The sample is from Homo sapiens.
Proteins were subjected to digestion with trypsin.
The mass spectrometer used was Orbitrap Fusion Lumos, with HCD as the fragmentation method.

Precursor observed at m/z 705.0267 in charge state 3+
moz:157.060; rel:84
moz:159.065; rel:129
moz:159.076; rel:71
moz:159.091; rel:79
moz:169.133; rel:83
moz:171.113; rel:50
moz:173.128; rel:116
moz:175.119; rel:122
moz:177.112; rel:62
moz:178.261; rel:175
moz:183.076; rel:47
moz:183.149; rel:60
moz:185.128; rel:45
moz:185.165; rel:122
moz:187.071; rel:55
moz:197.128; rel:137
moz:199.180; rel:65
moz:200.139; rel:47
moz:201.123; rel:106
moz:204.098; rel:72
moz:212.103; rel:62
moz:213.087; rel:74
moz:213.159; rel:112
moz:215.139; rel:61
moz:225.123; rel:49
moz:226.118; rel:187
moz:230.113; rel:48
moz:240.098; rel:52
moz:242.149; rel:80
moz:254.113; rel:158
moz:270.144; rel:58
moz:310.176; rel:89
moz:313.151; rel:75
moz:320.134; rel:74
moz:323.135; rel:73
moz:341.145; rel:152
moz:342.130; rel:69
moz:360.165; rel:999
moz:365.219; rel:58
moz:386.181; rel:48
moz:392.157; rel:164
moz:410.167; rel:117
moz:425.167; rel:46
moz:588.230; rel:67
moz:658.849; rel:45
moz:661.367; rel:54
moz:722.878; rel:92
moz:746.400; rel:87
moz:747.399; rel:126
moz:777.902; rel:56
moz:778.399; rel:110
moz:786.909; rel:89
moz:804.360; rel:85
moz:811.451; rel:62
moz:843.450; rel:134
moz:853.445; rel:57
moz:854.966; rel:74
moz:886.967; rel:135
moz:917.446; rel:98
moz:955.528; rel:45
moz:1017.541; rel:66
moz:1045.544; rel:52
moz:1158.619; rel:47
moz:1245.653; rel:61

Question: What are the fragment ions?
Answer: 310.176 [y2 +YK], 804.360 [y6], 917.446 [y7 +L], 1045.544 [y8 +K], 1158.619 [y9 +L], 1245.653 [y10 +S], 658.849 [y11(2+) +A], 722.878 [y12(2+) +Q], 786.909 [y13(2+) +Q], 843.450 [y14(2+) +L], 886.967 [y15(2+) +S], 183.076 [b2 +[-17.0265]-QA], 254.113 [b3 +A], 341.145 [b4 +S], 853.445 [y7-CH4SO], 777.902 [y13-H2O(2+)], 778.399 [y13-NH3(2+)], 811.451 [y14-CH4SO(2+)], 854.966 [y15-CH4SO(2+)], 323.135 [b4-H2O], 410.167 [b5-H2O], 226.118 [a3], 313.151 [a4], 212.103 [int. AAS-H2O], 230.113 [int. AAS]

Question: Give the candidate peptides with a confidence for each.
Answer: [-17.0265]-QAASSLQQASLKLFEM[+15.9949]AYK
Assignment confidence: confident